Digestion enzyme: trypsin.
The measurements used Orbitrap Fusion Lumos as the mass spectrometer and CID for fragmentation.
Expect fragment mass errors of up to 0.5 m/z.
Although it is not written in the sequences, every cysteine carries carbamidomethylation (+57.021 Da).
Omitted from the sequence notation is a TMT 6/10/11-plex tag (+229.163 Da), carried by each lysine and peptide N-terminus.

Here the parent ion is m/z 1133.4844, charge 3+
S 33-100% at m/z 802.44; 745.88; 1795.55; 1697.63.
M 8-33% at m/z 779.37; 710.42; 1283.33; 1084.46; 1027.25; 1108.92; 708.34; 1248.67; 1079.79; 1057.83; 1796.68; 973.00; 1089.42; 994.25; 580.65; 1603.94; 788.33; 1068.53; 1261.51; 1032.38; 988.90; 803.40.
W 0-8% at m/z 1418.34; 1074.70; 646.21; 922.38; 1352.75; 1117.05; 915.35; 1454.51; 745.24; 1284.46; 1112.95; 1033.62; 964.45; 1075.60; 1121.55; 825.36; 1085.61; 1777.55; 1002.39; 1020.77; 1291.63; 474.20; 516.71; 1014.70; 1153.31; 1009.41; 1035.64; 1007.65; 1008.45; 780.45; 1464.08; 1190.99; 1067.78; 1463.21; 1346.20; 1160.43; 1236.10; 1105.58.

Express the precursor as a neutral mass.
That works out to 3397.431 Da: (m/z − 1.00728) × 3.

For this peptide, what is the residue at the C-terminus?
Residue: aspartate (D).

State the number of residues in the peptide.
Its length is 29 residues.

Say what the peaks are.
1795.55 [y(16)], 1346.20 [y(25)(2+)], 1463.21 [y(27)(2+) +PH], 474.20 [b(2) +ML], 708.34 [b(4) +PH], 779.37 [b(5) +A], 516.71 [b(8)(2+) +PGV], 580.65 [b(9)(2+) +Q], 1291.63 [b(10) +M], 646.21 [b(10)(2+)], 710.42 [b(11)(2+) +Q], 745.88 [b(12)(2+) +A], 1603.94 [b(13) +I], 802.44 [b(13)(2+)], 973.00 [b(16)(2+) +PED], 1057.83 [b(18)(2+) +AV], 1190.99 [b(20)(2+) +HE], 1248.67 [b(21)(2+) +D], 1418.34 [b(24)(2+) +S[Phospho]GD], 988.90 [b(25)(3+) +E], 1027.25 [b(26)(3+) +D], 1089.42 [b(28)(3+) +GE], 1697.63 [y(16)-H3PO4], 1777.55 [y(16)-H2O], 1261.51 [y(24)-H3PO4(2+)], 1283.33 [b(22)-H3PO4(2+)], 780.45 [b(5) 13C], 1796.68 [y(16) 13C]

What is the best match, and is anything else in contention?
  MLPHAPGVQMQAIPEDAVHEDS[Phospho]GDEDGED | high, 99%

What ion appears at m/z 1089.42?
mz=1089.42; ion=b(28)(3+); description=the first 28 residues (MLPHAPGVQMQAIPEDAVHEDSGDEDGE), charge 3+

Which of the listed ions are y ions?
y16, y25 and y27.

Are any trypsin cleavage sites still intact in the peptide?
There are none.

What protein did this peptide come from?
Histone deacetylase 2 (HDAC2, Q92769), residues 373 to 401.